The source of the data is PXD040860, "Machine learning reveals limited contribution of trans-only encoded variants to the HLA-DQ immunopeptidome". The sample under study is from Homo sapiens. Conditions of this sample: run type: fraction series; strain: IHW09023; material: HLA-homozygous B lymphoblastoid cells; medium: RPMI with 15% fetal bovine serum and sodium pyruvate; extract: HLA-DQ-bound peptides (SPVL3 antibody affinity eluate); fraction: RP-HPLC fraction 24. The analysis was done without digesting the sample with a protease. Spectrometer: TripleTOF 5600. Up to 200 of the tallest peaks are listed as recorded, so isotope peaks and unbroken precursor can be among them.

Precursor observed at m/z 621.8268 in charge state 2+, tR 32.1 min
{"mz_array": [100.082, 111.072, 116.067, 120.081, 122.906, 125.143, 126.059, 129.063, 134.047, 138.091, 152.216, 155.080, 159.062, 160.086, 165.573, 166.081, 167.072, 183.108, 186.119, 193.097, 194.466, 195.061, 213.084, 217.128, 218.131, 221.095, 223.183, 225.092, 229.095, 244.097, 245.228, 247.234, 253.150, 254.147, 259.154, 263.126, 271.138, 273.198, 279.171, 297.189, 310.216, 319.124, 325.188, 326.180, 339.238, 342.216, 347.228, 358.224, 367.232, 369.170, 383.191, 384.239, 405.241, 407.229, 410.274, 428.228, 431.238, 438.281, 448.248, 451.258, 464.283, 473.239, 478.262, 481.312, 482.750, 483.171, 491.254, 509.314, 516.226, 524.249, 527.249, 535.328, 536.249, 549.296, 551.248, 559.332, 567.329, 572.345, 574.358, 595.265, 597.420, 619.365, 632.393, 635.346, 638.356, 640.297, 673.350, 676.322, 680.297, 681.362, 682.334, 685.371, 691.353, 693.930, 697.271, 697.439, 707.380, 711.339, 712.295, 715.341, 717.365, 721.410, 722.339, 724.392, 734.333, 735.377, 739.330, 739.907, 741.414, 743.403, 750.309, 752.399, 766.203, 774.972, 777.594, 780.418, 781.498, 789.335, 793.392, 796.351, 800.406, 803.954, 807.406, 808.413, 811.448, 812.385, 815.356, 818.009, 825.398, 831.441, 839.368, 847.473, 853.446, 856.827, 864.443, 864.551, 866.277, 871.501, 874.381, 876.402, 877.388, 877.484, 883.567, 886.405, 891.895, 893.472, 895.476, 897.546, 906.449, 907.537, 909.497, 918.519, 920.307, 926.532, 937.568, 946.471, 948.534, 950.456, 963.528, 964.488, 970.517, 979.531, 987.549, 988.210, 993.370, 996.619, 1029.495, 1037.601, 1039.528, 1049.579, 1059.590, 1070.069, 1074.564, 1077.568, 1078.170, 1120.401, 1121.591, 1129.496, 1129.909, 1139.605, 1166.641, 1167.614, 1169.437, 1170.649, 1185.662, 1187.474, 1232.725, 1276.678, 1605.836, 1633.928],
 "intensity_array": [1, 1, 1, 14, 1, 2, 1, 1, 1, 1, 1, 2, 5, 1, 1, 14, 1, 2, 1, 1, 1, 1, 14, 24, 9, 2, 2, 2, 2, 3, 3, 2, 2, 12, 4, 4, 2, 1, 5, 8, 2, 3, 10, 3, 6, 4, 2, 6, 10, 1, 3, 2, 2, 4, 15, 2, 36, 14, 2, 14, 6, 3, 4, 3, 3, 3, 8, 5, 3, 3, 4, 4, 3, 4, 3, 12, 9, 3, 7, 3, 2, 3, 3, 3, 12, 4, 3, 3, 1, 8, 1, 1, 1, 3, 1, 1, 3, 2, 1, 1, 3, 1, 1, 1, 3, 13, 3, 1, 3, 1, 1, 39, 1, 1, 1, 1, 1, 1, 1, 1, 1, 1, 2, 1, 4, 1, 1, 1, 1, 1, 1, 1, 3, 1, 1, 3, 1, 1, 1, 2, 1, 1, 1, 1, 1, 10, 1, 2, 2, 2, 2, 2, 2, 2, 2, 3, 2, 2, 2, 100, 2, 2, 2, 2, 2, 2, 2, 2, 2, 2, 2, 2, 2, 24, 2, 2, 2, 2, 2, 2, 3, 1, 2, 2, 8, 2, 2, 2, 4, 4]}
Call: APGVLAENPDIF (prob. 0.99)
Chemical formula: C57H87N13O18
Precursor mass error: +7.9 ppm
Share of listed intensity explained: 41%
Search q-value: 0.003
From protein: High affinity cationic amino acid transporter 1 (SLC7A1, P30825)
Position in protein: 156-167
Organism: Homo sapiens
Residues the ladder does not order: A1-P2, G3-V4, P9-D10
Annotation: 120.081 Imm-F, 155.080 int(PG), 166.081 y1, 244.097 int(EN), 254.147 int(PGV), 279.171 y2, 297.189 a4, 325.188 b4, 367.232 int(PGVL), 410.274 a5, 438.281 b5, 473.239 y4-H2O, 481.312 a6, 491.254 y4, 509.314 b6, 638.356 b7, 734.333 y6, 735.377 b8-NH3, 752.399 b8, 831.441 b9-H2O, 946.471 b10-H2O, 964.488 b10, 1049.579 a11, 1074.564 y10, 1077.568 b11